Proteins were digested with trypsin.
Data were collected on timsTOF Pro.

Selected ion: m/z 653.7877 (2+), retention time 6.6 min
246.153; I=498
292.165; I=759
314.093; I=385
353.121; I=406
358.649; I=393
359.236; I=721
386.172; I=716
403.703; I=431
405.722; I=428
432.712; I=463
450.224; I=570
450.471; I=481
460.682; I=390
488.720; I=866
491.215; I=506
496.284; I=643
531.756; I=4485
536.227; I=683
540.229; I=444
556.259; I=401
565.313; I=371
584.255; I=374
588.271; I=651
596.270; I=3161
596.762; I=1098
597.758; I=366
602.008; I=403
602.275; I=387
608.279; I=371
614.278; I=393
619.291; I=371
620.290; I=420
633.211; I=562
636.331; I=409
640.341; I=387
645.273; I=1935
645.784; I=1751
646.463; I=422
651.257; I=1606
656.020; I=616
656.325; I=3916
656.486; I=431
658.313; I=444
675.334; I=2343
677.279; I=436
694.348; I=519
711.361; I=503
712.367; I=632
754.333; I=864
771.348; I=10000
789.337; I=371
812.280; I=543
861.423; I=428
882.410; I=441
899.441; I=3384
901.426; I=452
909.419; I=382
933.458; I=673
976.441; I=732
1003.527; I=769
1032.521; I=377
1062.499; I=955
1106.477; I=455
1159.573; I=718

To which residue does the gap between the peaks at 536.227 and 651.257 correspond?
The distance between the peaks is 115.030, which fits the residue mass of aspartate (D), 115.027.

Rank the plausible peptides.
DEYKDC[Carbamidomethyl]HLAR, very high, 99%

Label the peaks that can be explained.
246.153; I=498 y2
292.165; I=759 int(YK)
314.093; I=385 ?
353.121; I=406 ?
358.649; I=393 ?
359.236; I=721 y3
386.172; I=716 ?
403.703; I=431 ?
405.722; I=428 ?
432.712; I=463 ?
450.224; I=570 y7++
450.471; I=481 ?
460.682; I=390 ?
488.720; I=866 ?
491.215; I=506 ?
496.284; I=643 ?
531.756; I=4485 y8++
536.227; I=683 b4
540.229; I=444 ?
556.259; I=401 ?
565.313; I=371 ?
584.255; I=374 ?
588.271; I=651 ?
596.270; I=3161 y9++
596.762; I=1098 ?
597.758; I=366 ?
602.008; I=403 ?
602.275; I=387 ?
608.279; I=371 ?
614.278; I=393 ?
619.291; I=371 ?
620.290; I=420 ?
633.211; I=562 ?
636.331; I=409 ?
640.341; I=387 ?
645.273; I=1935 prec-NH3++
645.784; I=1751 ?
646.463; I=422 ?
651.257; I=1606 b5
656.020; I=616 ?
656.325; I=3916 y5
656.486; I=431 ?
658.313; I=444 ?
675.334; I=2343 ?
677.279; I=436 ?
694.348; I=519 ?
711.361; I=503 ?
712.367; I=632 ?
754.333; I=864 ?
771.348; I=10000 y6
789.337; I=371 ?
812.280; I=543 ?
861.423; I=428 ?
882.410; I=441 y7-NH3
899.441; I=3384 y7
901.426; I=452 ?
909.419; I=382 ?
933.458; I=673 ?
976.441; I=732 ?
1003.527; I=769 ?
1032.521; I=377 ?
1062.499; I=955 y8
1106.477; I=455 ?
1159.573; I=718 ?

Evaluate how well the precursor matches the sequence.
m/z calculated: 653.7959. Resulting error: -12.5 ppm.

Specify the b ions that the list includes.
b4 and b5.

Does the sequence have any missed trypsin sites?
1: after K4.

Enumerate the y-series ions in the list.
y2, y3, y5, y6, y7, y8 and y9.